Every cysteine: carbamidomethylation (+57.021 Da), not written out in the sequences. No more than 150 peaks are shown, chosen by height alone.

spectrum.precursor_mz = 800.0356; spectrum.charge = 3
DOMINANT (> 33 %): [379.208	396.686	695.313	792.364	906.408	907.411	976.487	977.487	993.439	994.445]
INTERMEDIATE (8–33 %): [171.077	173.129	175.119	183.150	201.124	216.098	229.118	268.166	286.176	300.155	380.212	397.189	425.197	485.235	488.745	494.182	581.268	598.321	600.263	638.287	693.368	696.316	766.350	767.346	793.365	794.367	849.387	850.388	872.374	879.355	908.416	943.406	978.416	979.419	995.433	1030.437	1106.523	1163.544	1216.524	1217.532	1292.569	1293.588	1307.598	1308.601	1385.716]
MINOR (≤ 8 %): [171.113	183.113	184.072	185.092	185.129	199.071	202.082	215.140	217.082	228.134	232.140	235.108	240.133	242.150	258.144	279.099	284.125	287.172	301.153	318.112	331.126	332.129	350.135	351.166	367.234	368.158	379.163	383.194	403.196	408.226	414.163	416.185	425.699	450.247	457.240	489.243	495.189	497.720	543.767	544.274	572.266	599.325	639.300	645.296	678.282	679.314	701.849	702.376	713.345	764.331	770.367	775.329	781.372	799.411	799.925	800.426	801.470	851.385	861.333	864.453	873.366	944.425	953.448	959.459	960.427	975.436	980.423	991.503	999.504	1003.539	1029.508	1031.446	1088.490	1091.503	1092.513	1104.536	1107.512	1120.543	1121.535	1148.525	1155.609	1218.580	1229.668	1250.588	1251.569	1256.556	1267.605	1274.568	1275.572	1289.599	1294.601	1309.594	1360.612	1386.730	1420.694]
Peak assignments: 175.119 y1; 232.140 y2; 379.208 y3; 581.268 y5; 638.287 y6; 695.313 y7; 792.364 y8; 396.686 y8^2; 849.387 y9; 425.197 y9^2; 906.408 y10; 993.439 y11; 1106.523 y12; 1163.544 y13; 1250.588 y14; 1307.598 y15; 1420.694 y16; 216.098 b3; 379.163 b4; 879.355 b10; 978.416 b11; 1091.503 b12; 1148.525 b13; 1292.569 b15; 975.436 y11-H2O; 1289.599 y15-H2O; 645.296 y15-H2O^2; 861.333 b10-H2O; 1274.568 b15-H2O; 351.166 a4; 171.113 internal-IG; 173.129 internal-IS-CO; 183.113 internal-IS-H2O; 184.072 internal-SGG-H2O; 185.092 internal-PS; 201.124 internal-IS; 202.082 internal-SGG; 235.108 internal-AY; 240.133 internal-IGS-H2O; 258.144 internal-IGS; 279.099 internal-YD; 301.153 internal-SGGV; 350.135 internal-AYD; 414.163 internal-PGGSD; 485.235 internal-PSSGGV; 380.212 y3 isotope; 397.189 y8^2 isotope; 425.699 y9^2 isotope; 696.316 y7 isotope; 793.365 y8 isotope; 794.367 y8 2nd isotope; 850.388 y9 isotope; 851.385 y9 2nd isotope; 907.411 y10 isotope; 908.416 y10 2nd isotope; 979.419 b11 isotope; 980.423 b11 2nd isotope; 994.445 y11 isotope; 1092.513 b12 isotope; 1275.572 b15-H2O isotope; 1308.601 y15 isotope; 1309.594 y15 2nd isotope
Proposed peptide: SGAYDPSSGGVIGSGISGGPGGSDFGR
Reliability: very strong, 99%
Could also be: none close
Modifications: none; Chemical formula: C100H152N30O39; Calculated monoisotopic mass: 2397.0833 Da; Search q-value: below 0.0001; Order taken from the database: S1-A3, D5-G10, S23-D24

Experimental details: The protease here was trypsin. The technique used to fragment the peptides was HCD.